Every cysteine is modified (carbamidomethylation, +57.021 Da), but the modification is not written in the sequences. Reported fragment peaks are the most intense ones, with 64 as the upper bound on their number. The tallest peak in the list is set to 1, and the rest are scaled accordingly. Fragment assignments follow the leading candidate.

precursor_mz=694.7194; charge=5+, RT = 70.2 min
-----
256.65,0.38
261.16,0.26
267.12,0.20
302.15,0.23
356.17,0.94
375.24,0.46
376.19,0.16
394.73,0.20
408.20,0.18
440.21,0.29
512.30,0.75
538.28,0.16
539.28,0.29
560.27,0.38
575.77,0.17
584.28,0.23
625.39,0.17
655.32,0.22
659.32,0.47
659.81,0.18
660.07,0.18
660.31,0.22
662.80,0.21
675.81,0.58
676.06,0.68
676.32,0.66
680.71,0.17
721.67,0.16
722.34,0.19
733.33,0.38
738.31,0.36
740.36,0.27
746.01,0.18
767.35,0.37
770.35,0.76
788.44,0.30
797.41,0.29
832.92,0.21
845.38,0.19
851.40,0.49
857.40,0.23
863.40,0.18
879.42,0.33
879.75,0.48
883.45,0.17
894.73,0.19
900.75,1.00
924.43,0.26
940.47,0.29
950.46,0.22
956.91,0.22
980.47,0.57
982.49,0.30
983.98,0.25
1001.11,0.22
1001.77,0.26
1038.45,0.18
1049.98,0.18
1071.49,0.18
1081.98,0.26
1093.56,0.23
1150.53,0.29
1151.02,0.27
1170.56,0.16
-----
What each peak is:
* 375.24 = y3
* 512.30 = y4
* 256.65 = y4^2+
* 788.44 = y6
* 394.73 = y6^2+
* 733.33 = y11^2+
* 845.38 = y13^2+
* 1081.98 = y18^2+
* 721.67 = y18^3+
* 1150.53 = y19^2+
* 767.35 = y19^3+
* 900.75 = y23^3+
* 1001.11 = y26^3+
* 356.17 = b3
* 584.28 = b5
* 655.32 = b6
* 770.35 = b7
* 924.43 = b9
* 1071.49 = b10
* 1170.56 = b11
* 302.15 = int(PGF)
* 376.19 = int(FLD)
* 538.28 = int(PGFVH)
Peptide: AHFLDADPGFVHSDGTISHHDM(ox)YDYLHLSR
Posterior probability: 0.99
Modifications: oxidation on M22 | Calculated monoisotopic mass: 3468.5582 Da | Precursor mass error: +0.7 ppm | Share of listed intensity explained: 41%

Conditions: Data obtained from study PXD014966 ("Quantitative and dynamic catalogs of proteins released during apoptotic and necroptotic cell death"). The analysed material came from Homo sapiens. The sample: time: 3 h; method: label-free. Enzyme: trypsin. Fragmentation technique: HCD.